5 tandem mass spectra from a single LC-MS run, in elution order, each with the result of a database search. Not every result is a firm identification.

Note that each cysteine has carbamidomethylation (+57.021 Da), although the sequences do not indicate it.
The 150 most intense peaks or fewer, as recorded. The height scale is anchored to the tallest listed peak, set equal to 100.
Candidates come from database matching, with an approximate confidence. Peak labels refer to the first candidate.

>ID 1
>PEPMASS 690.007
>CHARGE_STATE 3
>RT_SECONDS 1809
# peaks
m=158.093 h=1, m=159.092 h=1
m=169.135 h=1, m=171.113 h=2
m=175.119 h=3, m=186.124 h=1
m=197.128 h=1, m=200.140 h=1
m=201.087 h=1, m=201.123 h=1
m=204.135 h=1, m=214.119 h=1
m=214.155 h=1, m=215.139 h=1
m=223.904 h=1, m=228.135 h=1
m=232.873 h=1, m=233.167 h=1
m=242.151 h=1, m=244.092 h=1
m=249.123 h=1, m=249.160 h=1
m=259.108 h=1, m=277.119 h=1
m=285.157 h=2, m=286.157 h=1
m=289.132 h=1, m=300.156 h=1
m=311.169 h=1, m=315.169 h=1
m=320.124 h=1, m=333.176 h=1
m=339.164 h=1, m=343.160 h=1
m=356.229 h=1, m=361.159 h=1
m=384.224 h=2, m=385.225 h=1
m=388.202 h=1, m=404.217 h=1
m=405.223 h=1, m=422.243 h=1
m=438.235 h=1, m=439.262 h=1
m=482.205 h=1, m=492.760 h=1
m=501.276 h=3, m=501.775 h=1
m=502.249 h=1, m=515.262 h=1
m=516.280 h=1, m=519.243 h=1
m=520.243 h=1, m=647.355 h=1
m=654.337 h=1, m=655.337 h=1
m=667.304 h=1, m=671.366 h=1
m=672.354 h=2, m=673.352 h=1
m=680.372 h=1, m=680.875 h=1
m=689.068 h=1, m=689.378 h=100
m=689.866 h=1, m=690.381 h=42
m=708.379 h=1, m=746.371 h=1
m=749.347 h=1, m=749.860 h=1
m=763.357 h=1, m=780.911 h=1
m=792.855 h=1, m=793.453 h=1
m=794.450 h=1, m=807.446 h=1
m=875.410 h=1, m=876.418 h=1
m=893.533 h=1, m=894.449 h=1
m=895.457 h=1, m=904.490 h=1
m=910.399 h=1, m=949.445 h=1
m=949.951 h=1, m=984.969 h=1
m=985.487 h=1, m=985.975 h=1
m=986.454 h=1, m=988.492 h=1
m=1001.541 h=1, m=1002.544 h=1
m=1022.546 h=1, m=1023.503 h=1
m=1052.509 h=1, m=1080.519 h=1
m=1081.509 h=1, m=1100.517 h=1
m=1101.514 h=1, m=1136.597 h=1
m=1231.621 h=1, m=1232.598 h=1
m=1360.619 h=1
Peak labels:
204.135 → y2 +GK
333.176 → y3 +E
404.217 → y4 +A
519.243 → y5 +D
746.371 → y7 +NI
875.410 → y8 +E
988.492 → y9 +L
1360.619 → y12 +EGW
749.347 → y13²⁺ +H
792.855 → y14²⁺ +S
949.445 → y17²⁺ +ELA
984.969 → y18²⁺ +A
171.113 → b2 +VA
300.156 → b3 +E
708.379 → b7
894.449 → b9 +EG
1080.519 → b10 +W
186.124 → y2-H2O
315.169 → y3-H2O
680.372 → a7
343.160 → internal NID
159.092 → imm. W
405.223 → y4 isotope
520.243 → y5 isotope
876.418 → y8 isotope
895.457 → b9 isotope
949.951 → y17²⁺ isotope
Candidates:
* VAELASHEGWLENIDAEGK: 0.99
Modified residues: none
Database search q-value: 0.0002

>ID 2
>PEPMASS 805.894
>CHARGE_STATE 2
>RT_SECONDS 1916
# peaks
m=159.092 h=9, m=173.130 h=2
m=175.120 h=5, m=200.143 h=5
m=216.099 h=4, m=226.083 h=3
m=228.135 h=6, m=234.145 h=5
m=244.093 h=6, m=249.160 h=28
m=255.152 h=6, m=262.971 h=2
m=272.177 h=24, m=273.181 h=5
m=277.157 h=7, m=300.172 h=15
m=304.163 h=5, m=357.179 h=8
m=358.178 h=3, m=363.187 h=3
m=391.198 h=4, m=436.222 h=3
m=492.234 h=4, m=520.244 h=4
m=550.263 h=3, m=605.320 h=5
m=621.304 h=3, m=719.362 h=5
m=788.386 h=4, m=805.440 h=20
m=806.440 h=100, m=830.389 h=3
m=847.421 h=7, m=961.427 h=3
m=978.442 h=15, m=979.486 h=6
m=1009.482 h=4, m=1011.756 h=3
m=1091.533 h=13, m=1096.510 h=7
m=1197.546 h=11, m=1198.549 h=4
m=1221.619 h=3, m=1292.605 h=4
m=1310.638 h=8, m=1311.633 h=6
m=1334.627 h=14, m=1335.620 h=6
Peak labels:
234.145 → y2 +SK
363.187 → y3 +E
492.234 → y4 +E
605.320 → y5 +L
719.362 → y6 +N
847.421 → y7 +Q
978.442 → y8 +M
1091.533 → y9 +L
1334.627 → y11 +NE
277.157 → b2 +YI
391.198 → b3 +N
520.244 → b4 +E
830.389 → y7-NH3
961.427 → y8-NH3
249.160 → a2
216.099 → internal NE-CO
226.083 → internal NE-H2O
228.135 → internal IN
244.093 → internal NE
357.179 → internal INE
1335.620 → y11 isotope
Candidates:
* YINELMQNLEESK: 0.99
Modified residues: none
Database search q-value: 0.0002

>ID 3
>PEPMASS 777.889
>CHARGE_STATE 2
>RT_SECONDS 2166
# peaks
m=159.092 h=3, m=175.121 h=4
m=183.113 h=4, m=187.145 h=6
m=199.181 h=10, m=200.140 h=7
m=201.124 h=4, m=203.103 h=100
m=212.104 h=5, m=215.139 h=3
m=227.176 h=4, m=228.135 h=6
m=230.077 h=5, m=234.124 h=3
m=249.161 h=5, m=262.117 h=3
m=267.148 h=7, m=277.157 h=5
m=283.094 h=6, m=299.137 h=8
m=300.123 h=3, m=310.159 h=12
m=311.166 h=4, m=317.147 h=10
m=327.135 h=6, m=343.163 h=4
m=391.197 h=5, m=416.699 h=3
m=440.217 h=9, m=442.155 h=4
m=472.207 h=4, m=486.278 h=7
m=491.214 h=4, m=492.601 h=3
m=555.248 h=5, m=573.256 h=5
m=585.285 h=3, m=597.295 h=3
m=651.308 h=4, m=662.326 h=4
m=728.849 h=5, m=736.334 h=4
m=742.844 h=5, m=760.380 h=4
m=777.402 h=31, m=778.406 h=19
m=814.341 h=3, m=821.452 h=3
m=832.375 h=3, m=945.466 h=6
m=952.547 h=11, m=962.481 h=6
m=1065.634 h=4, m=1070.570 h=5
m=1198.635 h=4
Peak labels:
203.103 → y2 +PS
317.147 → y3 +N
227.176 → b2 +LL
585.285 → b5 +DNE
962.481 → b8 +TLY
299.137 → y3-H2O
300.123 → y3-NH3
945.466 → b8-NH3
199.181 → a2
187.145 → internal TL-CO
200.140 → internal LN-CO
212.104 → internal NP
215.139 → internal TL
228.135 → internal LN
230.077 → internal DN
249.161 → internal LY-CO
277.157 → internal LY
327.135 → internal YY
343.163 → internal LDN
391.197 → internal YLN
440.217 → internal LYY
472.207 → internal LDNE
Candidates:
* LLDNETLYYLNPS: 0.75
* another sequence or form: 0.25

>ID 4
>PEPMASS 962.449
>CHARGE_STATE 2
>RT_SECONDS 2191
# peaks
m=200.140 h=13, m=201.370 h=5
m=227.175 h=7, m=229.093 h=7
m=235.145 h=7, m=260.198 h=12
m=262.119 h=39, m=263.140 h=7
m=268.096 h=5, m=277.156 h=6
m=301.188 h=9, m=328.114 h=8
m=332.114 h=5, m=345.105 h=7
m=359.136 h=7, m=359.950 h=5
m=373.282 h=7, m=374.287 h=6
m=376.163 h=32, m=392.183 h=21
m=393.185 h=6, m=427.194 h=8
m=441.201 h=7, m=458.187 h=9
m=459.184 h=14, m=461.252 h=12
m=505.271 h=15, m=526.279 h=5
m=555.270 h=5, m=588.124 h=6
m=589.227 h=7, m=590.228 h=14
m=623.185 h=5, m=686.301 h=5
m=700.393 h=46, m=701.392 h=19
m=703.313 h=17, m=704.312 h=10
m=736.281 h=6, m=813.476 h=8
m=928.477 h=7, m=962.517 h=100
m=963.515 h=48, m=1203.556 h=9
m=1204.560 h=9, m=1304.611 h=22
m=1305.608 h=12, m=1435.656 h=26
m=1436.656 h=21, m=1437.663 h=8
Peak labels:
260.198 → y2 +LK
373.282 → y3 +I
700.393 → y6 +PDD
813.476 → y7 +I
1203.556 → y10 +CDD
1304.611 → y11 +T
1435.656 → y12 +M
262.119 → b2 +FN
376.163 → b3 +N
359.136 → b3-NH3
227.175 → internal IL
229.093 → internal NN
328.114 → internal PDD
441.201 → internal DDIP
701.392 → y6 isotope
1204.560 → y10 isotope
1305.608 → y11 isotope
1436.656 → y12 isotope
1437.663 → y12 2nd isotope
Candidates:
* FNNIMTCDDIPDDILK: 0.99
Modified residues: only the fixed ones
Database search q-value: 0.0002

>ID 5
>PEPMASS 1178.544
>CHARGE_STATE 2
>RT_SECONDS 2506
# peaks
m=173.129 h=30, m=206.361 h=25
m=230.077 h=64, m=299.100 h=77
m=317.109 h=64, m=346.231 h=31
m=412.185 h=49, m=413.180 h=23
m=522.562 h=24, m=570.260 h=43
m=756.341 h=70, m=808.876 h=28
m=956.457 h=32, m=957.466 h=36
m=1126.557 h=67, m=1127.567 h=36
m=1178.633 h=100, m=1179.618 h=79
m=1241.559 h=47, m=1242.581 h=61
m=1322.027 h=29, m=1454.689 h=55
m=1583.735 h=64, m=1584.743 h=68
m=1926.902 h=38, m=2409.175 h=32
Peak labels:
570.260 → y4
756.341 → y5 +W
956.457 → y7 +SL
1126.557 → y9 +GL
1454.689 → y12 +NVD
1583.735 → y13 +E
1926.902 → y16 +EDV
230.077 → b2 +DN
317.109 → b3 +S
299.100 → b3-H2O
412.185 → b4-H2O
957.466 → y7 isotope
1127.567 → y9 isotope
1584.743 → y13 isotope
Candidates:
* DNSLEDVENVDGLSLWEMYK: 0.90
Modified residues: none
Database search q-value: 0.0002

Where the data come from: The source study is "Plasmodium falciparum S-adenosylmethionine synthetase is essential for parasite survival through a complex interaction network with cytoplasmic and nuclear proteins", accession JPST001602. Recorded for this sample: organism: Plasmodium falciparum; strain: NF54; extract: streptavidin pull-down of biotinylated proteins; method: nanoLC-MS/MS Orbitrap Exploris 480 DDA positive mode. The proteins had been digested by trypsin. The fragmentation method was HCD.